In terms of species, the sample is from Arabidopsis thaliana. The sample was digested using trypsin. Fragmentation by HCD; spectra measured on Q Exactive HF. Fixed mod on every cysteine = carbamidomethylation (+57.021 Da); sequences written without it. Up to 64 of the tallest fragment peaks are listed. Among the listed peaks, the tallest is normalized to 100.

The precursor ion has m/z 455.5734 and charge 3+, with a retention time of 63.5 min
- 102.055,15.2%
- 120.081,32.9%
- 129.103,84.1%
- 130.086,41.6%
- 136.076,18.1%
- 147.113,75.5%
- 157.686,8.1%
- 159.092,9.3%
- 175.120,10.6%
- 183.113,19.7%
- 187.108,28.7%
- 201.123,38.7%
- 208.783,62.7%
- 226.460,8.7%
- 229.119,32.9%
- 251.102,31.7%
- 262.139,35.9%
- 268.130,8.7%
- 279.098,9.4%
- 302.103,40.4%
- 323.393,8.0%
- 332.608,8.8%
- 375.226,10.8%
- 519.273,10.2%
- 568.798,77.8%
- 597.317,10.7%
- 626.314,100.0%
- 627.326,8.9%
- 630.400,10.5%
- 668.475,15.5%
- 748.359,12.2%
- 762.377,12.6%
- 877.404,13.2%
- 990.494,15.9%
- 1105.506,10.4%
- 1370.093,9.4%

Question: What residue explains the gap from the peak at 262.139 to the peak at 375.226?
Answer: Observed difference: 113.087. Matching residue: leucine or isoleucine (L/I). Residue mass: 113.084.

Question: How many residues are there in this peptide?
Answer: 11 residues.

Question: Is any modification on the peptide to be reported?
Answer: No modification to report.

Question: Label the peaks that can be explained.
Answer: 147.113 -> y1 | 262.139 -> y2 | 375.226 -> y3 | 519.273 -> y8(2+) | 568.798 -> y9(2+) | 626.314 -> y10(2+) | 229.119 -> b2 | 990.494 -> b8 | 129.103 -> y1-H2O | 130.086 -> y1-NH3 | 201.123 -> a2 | 102.055 -> Imm-E | 136.076 -> Imm-Y

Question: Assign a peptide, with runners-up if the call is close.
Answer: LDVYRVDELDK
Posterior probability: 99%

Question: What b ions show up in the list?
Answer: b2 and b8.

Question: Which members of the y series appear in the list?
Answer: y1, y2, y3, y8, y9 and y10.

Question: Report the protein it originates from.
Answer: Translocase of chloroplast 33, chloroplastic (TOC33, O23680), residues 126 to 136 (not unique: other genes encoding it, 1).

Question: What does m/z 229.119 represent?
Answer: Assignment for m/z 229.119: b2, i.e. the first 2 residues (LD), charge 1+.